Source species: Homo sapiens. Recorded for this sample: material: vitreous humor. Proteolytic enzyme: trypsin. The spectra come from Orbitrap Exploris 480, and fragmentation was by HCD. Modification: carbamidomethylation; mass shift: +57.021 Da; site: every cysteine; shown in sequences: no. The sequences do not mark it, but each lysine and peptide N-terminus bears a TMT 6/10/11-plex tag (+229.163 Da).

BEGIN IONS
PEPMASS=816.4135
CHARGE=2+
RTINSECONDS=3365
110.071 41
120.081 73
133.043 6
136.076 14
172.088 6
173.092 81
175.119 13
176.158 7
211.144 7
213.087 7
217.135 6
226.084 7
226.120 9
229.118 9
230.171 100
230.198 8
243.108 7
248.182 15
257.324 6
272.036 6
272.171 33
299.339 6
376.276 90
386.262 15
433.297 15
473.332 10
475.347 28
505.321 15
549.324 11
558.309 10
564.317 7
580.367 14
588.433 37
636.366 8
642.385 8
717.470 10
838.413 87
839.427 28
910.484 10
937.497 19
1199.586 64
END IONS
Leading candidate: GVYSSDVFDIFPG (0.99)
Modifications: only the fixed ones | Molecular formula: C74[13C]4H111N14[15N]O23 | Monoisotopic mass: 1630.8082 Da | Precursor mass error: +2.6 ppm | Bond coverage: 7 of 12 | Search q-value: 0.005 | Taxon: Homo sapiens | Observed mass: 1630.812 Da | Specificity: one end was not made by the enzyme | Stretches of unproven order: G1-V2, S5-D6, F8-D9, I10-F11, P12-G13
Fragment matches: 230.171 -> intact tag, 838.413 -> b6, 173.092 -> y2, 120.081 -> imm. F, 1199.586 -> b9, 937.497 -> b7, 386.262 -> b2, 136.076 -> imm. Y, 549.324 -> b3, 636.366 -> b4